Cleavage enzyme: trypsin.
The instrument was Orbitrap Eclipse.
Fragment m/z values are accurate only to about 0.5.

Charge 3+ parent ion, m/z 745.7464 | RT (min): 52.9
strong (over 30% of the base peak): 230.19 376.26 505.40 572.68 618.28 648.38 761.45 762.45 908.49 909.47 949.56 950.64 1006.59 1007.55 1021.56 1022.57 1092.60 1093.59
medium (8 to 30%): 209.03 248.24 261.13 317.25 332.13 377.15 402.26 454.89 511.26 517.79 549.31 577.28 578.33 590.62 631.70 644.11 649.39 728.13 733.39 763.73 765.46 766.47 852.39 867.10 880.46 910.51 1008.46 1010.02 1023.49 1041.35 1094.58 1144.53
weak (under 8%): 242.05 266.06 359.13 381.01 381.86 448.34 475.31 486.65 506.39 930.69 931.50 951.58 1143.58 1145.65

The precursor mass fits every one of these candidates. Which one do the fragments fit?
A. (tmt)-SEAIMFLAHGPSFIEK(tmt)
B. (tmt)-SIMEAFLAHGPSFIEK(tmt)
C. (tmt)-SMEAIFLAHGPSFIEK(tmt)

Answer: C

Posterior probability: 0.99
Fragment annotation: y1 376.26, y2 505.40, y3 618.28, y4 765.46, y5 852.39, y6 949.56, y6(2+) 475.31, y7 1006.59, y8 1143.58, y8(2+) 572.68, b1 317.25, b2 448.34, b3 577.28, b4 648.38, b5 761.45, b6 908.49, b6(2+) 454.89, b7 1021.56, b7(2+) 511.26, b8 1092.60, b10(2+) 644.11, b15(2+) 930.69, y6-H2O 931.50, a3 549.31, a5 733.39, a6 880.46, y1 isotope 377.15, y2 isotope 506.39, b3 isotope 578.33, b4 isotope 649.39, b5 isotope 762.45, b6 isotope 909.47, y6 isotope 950.64, y7 isotope 1007.55, b7 isotope 1022.57, b8 isotope 1093.59